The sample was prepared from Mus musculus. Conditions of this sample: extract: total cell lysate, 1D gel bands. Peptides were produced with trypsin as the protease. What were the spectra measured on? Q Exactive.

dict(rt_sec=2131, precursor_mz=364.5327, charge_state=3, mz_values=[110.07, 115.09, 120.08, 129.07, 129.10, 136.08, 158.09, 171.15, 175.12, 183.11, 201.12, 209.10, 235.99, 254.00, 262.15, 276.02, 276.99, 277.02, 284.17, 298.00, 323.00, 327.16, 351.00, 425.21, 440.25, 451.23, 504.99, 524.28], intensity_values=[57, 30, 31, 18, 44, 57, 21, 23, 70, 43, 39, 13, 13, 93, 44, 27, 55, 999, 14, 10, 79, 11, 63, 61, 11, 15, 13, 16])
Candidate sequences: {"TPQIQVYSR": "90%"}
Modifications: none
Chemical formula: C48H78N14O15
Mass error: -0.8 ppm
Backbone bonds with an ion: 6 of 8
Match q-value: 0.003
Organism: Mus musculus
Measured neutral mass: 1090.576 Da
Order not shown by the fragments: T1-Q3
What each peak is: y1 at 175.12 | y2 at 262.15 | y3 at 425.21 | y4 at 524.28 | b3 at 327.16 | b4 at 440.25 | y1-17 at 158.09 | imm Y at 136.08